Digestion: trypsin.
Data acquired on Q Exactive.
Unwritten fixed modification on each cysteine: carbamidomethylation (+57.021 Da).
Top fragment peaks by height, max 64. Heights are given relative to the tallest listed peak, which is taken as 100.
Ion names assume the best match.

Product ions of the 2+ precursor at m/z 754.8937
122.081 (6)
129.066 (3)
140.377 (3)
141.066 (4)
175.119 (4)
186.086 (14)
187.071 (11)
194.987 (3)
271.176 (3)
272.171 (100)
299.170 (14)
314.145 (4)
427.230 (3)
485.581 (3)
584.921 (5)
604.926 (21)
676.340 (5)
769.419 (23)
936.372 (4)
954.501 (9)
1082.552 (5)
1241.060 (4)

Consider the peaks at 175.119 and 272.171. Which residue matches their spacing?
Delta = 97.052; match: proline (P) (residue mass 97.053).

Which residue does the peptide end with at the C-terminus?
Arginine, symbol R.

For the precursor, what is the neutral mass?
Applying (m/z − 1.00728) × 2 yields 1507.773 Da.

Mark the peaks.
[(175.119, "y1"), (186.086, "b2"), (187.071, "internal AD"), (271.176, "a3"), (272.171, "y2"), (299.170, "b3"), (314.145, "internal QQG"), (427.230, "b4"), (769.419, "y7"), (954.501, "y9"), (1082.552, "y10")]

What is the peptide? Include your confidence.
NALQQGQPLTADPR
Confidence: very strong
Alternatives: none in contention

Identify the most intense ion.
m/z 272.171 is due to y2, that is, the last 2 residues (PR), charge 1+.

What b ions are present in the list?
b2, b3 and b4.